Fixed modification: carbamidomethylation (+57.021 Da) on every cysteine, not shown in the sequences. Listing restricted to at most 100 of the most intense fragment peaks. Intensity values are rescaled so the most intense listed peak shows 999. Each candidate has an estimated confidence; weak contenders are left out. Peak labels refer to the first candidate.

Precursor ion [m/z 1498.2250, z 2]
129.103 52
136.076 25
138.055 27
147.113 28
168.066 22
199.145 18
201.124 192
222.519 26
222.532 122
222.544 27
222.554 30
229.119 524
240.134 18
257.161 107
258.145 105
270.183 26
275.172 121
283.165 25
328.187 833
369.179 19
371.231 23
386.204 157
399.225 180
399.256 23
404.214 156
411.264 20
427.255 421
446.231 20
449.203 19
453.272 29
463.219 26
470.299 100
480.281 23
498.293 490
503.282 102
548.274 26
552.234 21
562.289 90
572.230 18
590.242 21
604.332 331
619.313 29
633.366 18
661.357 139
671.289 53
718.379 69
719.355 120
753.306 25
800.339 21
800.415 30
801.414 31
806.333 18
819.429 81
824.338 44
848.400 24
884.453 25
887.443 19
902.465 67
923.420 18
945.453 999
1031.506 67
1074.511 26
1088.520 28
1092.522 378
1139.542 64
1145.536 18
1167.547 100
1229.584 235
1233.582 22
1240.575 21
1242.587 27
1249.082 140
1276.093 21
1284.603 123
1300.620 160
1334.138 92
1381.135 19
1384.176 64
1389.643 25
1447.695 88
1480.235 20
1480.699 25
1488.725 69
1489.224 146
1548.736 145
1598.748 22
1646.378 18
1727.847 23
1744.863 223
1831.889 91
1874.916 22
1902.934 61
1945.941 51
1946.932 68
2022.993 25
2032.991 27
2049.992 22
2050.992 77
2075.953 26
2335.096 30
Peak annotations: y_1 +K (147.113), y_2 +Q (275.172), y_3 +E (404.214), y_4 +V (503.282), y_5 +T (604.332), y_6 +D (719.355), y_7 +E (848.400), y_8 +P (945.453), y_9 +F (1092.522), y_10 +H (1229.584), y_11 +A (1300.620), y_12 +F (1447.695), y_13 +T (1548.736), y_15 +PV (1744.863), y_16 +S (1831.889), y_17 +N (1945.941), y_19(2+) +TE (1088.520), y_21(2+) +GT (1167.547), y_22(2+) +Y (1249.082), y_23(2+) +A (1284.603), y_24(2+) +V (1334.138), b_2 +DL (229.119), b_3 +V (328.187), b_4 +V (427.255), b_5 +A (498.293), b_6 +Y (661.357), b_7 +G (718.379), b_8 +T (819.429), b_18 (1902.934), b_19 +F (2049.992), y_1-H2O (129.103), y_2-H2O (257.161), y_2-NH3 (258.145), y_3-H2O (386.204), y_9-H2O (1074.511), y_22-NH3(2+) (1240.575), y_23-NH3(2+) (1276.093), b_5-H2O (480.281), b_8-H2O (801.414), b_9-H2O (902.465), b_10-H2O (1031.506), a_2 (201.124), a_5 (470.299), a_6 (633.366), precursor-H2O(2+) (1488.725), precursor-NH3(2+) (1489.224), internal-VV (199.145), internal-VVA (270.183), internal-PEDTVE (671.289), immonium Y (136.076), y_17 iso1 (1946.932), b_19 iso1 (2050.992)
Proposed sequence: DLVVAYGTTENSPVTFAHFPEDTVEQK with an M+1 precursor, probability 0.90
Mods: none
Calculated monoisotopic mass: 2993.4294 Da
Explained intensity: 84%
Bond coverage: 23 of 26
Neutral mass: 2994.435 Da (M+1 peak)

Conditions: Taxonomy: Homo sapiens. Conditions of this sample: material: kidney tissue; method: LC-MS/MS, Q Exactive HF. Digested with trypsin. The fragmentation method was HCD.